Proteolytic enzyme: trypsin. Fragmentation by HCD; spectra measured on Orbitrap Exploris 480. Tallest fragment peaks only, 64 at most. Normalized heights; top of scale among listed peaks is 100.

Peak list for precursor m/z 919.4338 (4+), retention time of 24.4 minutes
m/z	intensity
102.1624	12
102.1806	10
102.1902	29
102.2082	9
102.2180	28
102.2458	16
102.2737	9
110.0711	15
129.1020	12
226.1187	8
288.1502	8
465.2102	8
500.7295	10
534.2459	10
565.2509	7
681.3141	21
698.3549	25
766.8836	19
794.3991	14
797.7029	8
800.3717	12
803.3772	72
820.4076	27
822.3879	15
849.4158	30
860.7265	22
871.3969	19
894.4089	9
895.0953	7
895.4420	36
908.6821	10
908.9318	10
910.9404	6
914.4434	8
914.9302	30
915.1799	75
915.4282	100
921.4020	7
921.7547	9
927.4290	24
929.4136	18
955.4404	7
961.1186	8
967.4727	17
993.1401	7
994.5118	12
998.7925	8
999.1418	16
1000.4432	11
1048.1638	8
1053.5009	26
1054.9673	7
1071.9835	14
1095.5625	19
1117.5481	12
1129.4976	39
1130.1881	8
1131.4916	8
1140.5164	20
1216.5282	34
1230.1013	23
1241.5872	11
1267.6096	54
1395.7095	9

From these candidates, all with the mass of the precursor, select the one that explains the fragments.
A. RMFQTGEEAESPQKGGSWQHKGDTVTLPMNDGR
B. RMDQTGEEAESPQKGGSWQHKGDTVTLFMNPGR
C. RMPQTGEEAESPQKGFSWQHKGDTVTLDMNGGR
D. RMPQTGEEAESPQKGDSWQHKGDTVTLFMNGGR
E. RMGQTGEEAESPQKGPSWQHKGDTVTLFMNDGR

Candidate D, RMPQTGEEAESPQKGDSWQHKGDTVTLFMNGGR. b and y ions that find a matching peak: 1 for A, 1 for B, 16 for C, 35 for D and 1 for E.

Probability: 0.99
Ions assigned: 915.4282 (y16-NH3^2), 915.1799 (precursor-NH3^4), 803.3772 (b21^3), 1267.6096 (y12), 1129.4976 (b10), 895.4420 (y8), 1216.5282 (b11), 914.9302 (precursor-H2O^4), 849.4158 (y23^3), 820.4076 (y22^3), 1053.5009 (y19^2), 698.3549 (y13^2), 927.4290 (b25^3), 1230.1013 (y22^2), 860.7265 (b23^3), 681.3141 (y6), 1140.5164 (b20^2), 871.3969 (b16^2), 766.8836 (y14^2), 1095.5625 (y10), 929.4136 (b8), 967.4727 (y17^2), 110.0711 (immonium H), 822.3879 (b22^3), 1071.9835 (b19^2), 794.3991 (y7), 1117.5481 (y20^2), 994.5118 (y9), 800.3717 (b7), 1000.4432 (b9), 534.2459 (y5), 500.7295 (b9^2), 894.4089 (b24^3), 1395.7095 (y13), 961.1186 (b26^3), 288.1502 (b2), 226.1187 (internal-PQ), 1131.4916 (b20-H2O^2), 998.7925 (b27^3), 465.2102 (b8^2), 565.2509 (b10^2)